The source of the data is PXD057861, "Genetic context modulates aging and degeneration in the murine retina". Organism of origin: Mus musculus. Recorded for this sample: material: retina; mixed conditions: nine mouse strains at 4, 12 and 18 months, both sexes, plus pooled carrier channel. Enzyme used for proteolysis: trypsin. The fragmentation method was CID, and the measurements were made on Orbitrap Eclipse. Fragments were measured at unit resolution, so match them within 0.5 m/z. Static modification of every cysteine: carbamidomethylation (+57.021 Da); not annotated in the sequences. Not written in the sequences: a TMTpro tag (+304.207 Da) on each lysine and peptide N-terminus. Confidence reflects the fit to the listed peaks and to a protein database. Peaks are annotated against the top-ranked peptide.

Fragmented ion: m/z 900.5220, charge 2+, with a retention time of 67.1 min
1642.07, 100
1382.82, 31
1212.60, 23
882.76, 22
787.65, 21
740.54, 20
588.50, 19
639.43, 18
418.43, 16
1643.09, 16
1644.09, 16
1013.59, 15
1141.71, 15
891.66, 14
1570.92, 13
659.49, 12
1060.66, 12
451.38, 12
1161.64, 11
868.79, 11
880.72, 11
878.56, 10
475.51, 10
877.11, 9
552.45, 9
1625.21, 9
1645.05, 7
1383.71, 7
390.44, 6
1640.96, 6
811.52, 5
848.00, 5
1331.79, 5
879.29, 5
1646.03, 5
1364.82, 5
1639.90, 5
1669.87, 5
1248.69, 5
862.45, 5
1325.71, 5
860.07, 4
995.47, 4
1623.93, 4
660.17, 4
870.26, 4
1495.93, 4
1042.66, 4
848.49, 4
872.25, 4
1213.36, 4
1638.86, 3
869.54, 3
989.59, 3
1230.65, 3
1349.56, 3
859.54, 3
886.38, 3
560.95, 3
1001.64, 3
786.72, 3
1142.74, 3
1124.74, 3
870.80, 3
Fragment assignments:
- y1, 451.38
- y2, 552.45
- y3, 639.43
- y4, 740.54
- y5, 811.52
- y7, 1013.59
- y8, 1141.71
- y9, 1212.60
- y10, 1325.71
- y11, 1382.82
- b1, 418.43
- b2, 475.51
- b3, 588.50
- b4, 659.49
- b5, 787.65
- b7, 989.59
- b8, 1060.66
- b9, 1161.64
- b10, 1248.69
- y8-NH3, 1124.74
- y11-H2O, 1364.82
- b8-H2O, 1042.66
- b10-H2O, 1230.65
- b11-H2O, 1331.79
- a1, 390.44
- p-H2O 2+, 891.66
- y8 isotope, 1142.74
- y11 isotope, 1383.71
Ranking:
1. LGLAQDSATSTK - very strong
Modifications: only the fixed ones; Chemical formula: C65[13C]14H136N16[15N]4O26; Precursor mass error: +0.5 ppm; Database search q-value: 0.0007; Protein: 3-hydroxyisobutyrate dehydrogenase, mitochondrial (Hibadh, Q99L13); Order taken from the database: D6-S7